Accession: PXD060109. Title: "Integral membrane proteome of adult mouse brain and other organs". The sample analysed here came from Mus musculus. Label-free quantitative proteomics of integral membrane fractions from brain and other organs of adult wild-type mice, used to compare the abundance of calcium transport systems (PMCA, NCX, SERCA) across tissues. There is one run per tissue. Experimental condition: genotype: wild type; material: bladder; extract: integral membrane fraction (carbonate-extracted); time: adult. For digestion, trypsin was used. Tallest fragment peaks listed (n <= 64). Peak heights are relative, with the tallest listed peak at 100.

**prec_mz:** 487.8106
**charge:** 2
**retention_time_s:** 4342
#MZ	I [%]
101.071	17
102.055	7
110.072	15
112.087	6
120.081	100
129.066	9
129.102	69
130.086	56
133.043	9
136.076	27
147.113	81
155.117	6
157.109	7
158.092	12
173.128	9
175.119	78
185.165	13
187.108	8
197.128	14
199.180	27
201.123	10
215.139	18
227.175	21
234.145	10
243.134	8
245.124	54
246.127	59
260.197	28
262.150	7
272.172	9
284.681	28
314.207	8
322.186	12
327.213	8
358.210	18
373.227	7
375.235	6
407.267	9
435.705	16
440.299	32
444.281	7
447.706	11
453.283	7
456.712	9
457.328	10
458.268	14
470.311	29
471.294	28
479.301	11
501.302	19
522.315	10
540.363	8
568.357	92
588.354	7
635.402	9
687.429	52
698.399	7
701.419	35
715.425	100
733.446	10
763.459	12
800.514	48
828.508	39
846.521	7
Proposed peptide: RVAIQFLK (confidence 0.99)
PTMs: none
Formula: C46H79N13O10
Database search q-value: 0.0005
Residues the ladder does not order: R1-A3
Assigned peaks: [(147.113, "y1"), (260.197, "y2"), (407.267, "y3"), (327.213, "b3"), (440.299, "b4"), (568.357, "b5"), (284.681, "b5++"), (715.425, "b6"), (828.508, "b7"), (129.102, "y1-H2O"), (130.086, "y1-NH3"), (698.399, "b6-NH3"), (540.363, "a5"), (687.429, "a6"), (800.514, "a7"), (479.301, "prec-NH3++"), (101.071, "imm Q"), (112.087, "imm R-NH3"), (120.081, "imm F")]